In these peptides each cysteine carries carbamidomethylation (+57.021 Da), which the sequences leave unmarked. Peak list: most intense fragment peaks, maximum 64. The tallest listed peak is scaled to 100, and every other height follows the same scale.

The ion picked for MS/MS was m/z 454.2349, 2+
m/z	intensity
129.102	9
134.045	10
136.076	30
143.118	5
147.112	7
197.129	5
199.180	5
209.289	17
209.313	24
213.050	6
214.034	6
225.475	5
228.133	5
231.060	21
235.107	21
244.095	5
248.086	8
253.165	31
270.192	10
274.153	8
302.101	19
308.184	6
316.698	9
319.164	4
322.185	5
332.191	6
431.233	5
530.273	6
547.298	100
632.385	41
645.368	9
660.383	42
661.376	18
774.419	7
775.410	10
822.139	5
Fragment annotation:
- 134.045: y1
- 136.076: Imm-Y
- 228.133: internal NL
- 231.060: y2-NH3
- 248.086: y2
- 253.165: b2-NH3
- 270.192: b2
- 274.153: b4²⁺
- 322.185: b5-NH3²⁺
- 530.273: b4-NH3
- 547.298: b4
- 632.385: a5
- 660.383: b5
- 774.419: b6
Peptide call: LRYNLND [0.98]
Mods: none | Molecular formula: C39H62N12O13 | Monoisotopic mass: 906.4559 Da | Error: -0.8 ppm | Share of listed intensity explained: 61% | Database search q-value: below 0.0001 | Order taken from the database: L1-R2, Y3-N4

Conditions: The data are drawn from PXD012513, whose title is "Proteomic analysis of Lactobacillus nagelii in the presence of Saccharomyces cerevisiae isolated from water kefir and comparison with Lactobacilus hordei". Recorded for this sample: organism: Liquorilactobacillus hordei; strain: TMW 1.1822; material: whole culture cells; treatment: none (single culture); time: 10 hour; medium: water kefir medium. The sample was digested using trypsin. MS2 spectra: HCD, acquired on Q Exactive HF.